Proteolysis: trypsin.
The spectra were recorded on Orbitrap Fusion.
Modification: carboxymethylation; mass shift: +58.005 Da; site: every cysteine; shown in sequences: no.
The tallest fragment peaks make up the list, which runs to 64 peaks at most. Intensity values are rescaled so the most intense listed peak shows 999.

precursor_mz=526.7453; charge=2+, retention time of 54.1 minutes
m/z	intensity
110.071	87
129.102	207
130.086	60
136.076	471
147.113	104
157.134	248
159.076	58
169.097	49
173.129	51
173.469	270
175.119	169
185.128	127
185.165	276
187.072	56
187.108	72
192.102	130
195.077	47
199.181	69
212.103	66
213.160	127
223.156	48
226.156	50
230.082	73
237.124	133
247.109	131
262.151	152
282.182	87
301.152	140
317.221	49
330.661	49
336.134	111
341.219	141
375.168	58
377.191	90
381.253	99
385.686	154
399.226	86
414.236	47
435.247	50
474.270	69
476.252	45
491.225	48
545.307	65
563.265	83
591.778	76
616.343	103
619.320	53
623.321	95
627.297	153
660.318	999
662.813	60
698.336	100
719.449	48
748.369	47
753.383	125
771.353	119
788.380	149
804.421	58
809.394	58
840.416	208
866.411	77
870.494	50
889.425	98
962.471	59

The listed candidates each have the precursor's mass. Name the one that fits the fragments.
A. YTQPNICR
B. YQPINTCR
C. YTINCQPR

A = YTQPNICR. Matched b and y ions per candidate: 7 for A, 3 for B and 3 for C.

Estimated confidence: almost certain, 99%
Fragment annotation:
136.076  imm(Y)
175.119  y1
237.124  a2
247.109  b2-H2O
330.661  y5^2
336.134  y2
375.168  b3-H2O
563.265  y4
660.318  y5
771.353  y6-NH3
788.380  y6
889.425  y7